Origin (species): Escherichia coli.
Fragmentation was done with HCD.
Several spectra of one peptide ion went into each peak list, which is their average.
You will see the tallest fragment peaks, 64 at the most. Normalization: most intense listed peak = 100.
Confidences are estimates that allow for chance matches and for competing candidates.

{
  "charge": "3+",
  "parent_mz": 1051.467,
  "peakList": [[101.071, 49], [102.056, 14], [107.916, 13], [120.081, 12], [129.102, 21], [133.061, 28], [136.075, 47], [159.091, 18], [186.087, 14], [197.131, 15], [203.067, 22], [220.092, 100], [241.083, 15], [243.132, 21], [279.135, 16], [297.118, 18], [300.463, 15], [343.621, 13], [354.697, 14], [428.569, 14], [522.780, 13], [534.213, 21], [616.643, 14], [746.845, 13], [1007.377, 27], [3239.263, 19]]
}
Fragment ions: y1 +N (133.061) | y2 +S (220.092) | y5 +EGQ (534.213) | b9 (1007.377) | y2-17 (203.067) | immonium Q (101.071) | immonium E (102.056) | immonium W (159.091)
Candidate: SGLEEC(+57.02)EMAWLEAQEQLEQMLLEGQSN
Probability: 0.60